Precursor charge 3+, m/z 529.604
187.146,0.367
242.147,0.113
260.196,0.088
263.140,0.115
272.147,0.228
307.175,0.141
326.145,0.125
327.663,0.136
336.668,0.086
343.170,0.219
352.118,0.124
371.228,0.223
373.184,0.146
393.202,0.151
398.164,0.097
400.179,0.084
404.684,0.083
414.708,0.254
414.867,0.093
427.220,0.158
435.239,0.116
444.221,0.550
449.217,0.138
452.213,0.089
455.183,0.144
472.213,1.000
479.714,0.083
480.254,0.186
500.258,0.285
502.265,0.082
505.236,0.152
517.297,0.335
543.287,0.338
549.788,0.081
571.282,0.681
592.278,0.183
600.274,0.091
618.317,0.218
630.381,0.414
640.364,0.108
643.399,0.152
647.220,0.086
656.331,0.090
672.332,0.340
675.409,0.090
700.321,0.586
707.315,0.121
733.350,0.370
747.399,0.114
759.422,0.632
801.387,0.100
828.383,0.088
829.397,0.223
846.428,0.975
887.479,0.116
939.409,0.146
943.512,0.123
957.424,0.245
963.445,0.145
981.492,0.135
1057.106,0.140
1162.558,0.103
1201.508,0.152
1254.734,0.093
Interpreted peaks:
ion	m/z
y2 +IK	260.20
y4 +QE	517.30
y5 +L	630.38
y6 +E	759.42
y7 +Q	887.48
b3 +GRE	343.17
b4 +E	472.21
b5 +V	571.28
b6 +E	700.32
b7 +Q	828.38
b8 +E	957.42
y3-H2O	371.23
y7-H2O^2+	435.24
y9-NH3^2+	549.79
b3-NH3	326.15
b4-NH3	455.18
b8-H2O	939.41
a4	444.22
a5	543.29
a6	672.33
internal-LQ	242.15
Possible sequences:
#1 GREEVEQELQEIK [0.99]
Matched intensity: 48%
Backbone bonds with an ion: 8 of 12
From protein: Sec-independent protein translocase proteinTatA (tatA, Q9HR94)
Protein positions: 51-63

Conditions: The material is from Halobacterium salinarum NRC-1. Sample conditions: strain: NRC-1; material: cell envelope extract; extract: cell envelope proteins, tryptic digest. Enzymatic digestion was performed using trypsin. Tandem mass spectra were obtained on maXis.